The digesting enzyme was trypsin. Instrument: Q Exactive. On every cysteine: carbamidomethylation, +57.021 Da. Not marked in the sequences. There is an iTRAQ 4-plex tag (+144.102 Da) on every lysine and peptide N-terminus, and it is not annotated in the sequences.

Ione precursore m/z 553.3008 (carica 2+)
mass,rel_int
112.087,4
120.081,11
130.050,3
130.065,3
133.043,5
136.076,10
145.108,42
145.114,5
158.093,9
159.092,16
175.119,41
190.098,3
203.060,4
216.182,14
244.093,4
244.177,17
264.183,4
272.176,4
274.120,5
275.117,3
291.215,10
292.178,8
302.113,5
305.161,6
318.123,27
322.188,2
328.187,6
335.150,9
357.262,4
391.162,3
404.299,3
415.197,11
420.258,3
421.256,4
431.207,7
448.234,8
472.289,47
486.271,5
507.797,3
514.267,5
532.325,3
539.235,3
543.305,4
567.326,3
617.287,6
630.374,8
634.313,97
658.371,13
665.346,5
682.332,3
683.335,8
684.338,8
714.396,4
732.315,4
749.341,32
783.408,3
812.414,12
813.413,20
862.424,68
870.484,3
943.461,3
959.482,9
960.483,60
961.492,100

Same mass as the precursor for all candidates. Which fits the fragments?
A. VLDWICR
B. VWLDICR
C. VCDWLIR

A; VLDWICR.

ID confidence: 99%
Assignments: imm R-17 = 112.087 | imm C(cam) = 133.043 | cleaved tag = 145.108 | y1-17 = 158.093 | imm W = 159.092 | y1 = 175.119 | a1 = 216.182 | b1 = 244.177 | int(IC) = 274.120 | int(DW) = 302.113 | y2-17 = 318.123 | y2 = 335.150 | b2 = 357.262 | int(LDW) = 415.197 | y3-17 = 431.207 | y3 = 448.234 | b3 = 472.289 | y4-17 = 617.287 | a4 = 630.374 | y4 = 634.313 | b4 = 658.371 | y5-17 = 732.315 | y5 = 749.341 | y6 = 862.424